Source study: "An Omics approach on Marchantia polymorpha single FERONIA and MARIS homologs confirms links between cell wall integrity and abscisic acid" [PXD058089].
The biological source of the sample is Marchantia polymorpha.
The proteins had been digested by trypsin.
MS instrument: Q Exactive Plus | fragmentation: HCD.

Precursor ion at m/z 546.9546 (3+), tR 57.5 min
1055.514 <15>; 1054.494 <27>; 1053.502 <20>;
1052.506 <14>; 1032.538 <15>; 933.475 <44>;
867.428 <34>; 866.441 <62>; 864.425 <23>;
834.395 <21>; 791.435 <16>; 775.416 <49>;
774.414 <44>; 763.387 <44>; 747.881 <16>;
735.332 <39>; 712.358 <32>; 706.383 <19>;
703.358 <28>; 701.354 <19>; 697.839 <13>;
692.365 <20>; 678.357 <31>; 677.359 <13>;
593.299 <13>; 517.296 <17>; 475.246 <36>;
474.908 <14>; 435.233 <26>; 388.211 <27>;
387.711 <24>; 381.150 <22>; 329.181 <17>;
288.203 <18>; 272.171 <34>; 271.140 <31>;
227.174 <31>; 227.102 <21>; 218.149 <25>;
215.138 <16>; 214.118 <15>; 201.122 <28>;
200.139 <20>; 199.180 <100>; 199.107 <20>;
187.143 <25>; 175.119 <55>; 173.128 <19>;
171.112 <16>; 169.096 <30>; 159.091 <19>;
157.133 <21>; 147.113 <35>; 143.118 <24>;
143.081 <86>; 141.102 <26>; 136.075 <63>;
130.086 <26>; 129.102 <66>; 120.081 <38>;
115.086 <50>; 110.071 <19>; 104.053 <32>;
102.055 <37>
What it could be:
  ILENHVVVGEAMEAK (confidence 99%)
Modified residues: none; Elemental formula: C71H119N19O23S; Precursor error: -1.7 ppm; Explained intensity: 34%; Cleavages seen: 8 of 14; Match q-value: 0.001; Neutral mass: 1637.842 Da; Order taken from the database: E3-H5, G9-E13
Annotated peaks: 102.055 = imm(E), 104.053 = imm(M), 110.071 = imm(H), 129.102 = y1-H2O, 130.086 = y1-NH3, 147.113 = y1, 199.180 = a2, 200.139 = y2-H2O, 201.122 = y2-NH3, 218.149 = y2, 227.174 = b2, 329.181 = y3-H2O, 381.150 = int ENH, 697.839 = y13-H2O^2+, 706.383 = b6, 735.332 = y7, 763.387 = y14^2+, 834.395 = y8, 933.475 = y9, 1032.538 = y10